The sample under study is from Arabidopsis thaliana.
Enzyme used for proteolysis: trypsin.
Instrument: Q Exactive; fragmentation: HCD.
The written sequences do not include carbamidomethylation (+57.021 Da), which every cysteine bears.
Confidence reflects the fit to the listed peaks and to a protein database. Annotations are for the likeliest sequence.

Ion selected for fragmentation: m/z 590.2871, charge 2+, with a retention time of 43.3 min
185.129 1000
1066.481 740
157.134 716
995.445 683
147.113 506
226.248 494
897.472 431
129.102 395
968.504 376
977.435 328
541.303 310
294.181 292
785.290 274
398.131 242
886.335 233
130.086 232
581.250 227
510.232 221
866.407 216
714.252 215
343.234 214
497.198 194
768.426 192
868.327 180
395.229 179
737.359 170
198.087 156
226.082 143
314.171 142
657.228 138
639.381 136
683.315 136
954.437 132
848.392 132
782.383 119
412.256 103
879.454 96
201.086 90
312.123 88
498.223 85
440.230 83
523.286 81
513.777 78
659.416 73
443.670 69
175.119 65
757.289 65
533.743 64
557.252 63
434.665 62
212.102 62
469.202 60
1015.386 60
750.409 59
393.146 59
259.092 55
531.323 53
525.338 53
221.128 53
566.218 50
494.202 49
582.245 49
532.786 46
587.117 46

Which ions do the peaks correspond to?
{"y1 +K": 147.113, "y3 +PV": 343.234, "y4 +S[Phospho]": 510.232, "y6 +NI": 737.359, "y7 +E": 866.407, "y8 +E": 995.445, "y8(2+)": 498.223, "y9 +A": 1066.481, "y9(2+)": 533.743, "b2 +IA": 185.129, "b3 +E": 314.171, "b5 +EN": 557.252, "y1-18": 129.102, "y1-17": 130.086, "y4-98": 412.256, "y5-98": 525.338, "y6-98": 639.381, "y7-98": 768.426, "y7-18": 848.392, "y8-98": 897.472, "y8-18": 977.435, "y9-98": 968.504, "a2": 157.134, "parent-98(2+)": 541.303, "int(AE)": 201.086, "int(EE)": 259.092}

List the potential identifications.
IAEENIS[Phospho]PVK - 0.99

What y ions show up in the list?
y1, y3, y4, y6, y7, y8 and y9.

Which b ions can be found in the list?
b2, b3 and b5.

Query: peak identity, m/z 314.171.
It is b3 at m/z 314.171: the first 3 residues (IAE), charge 1+.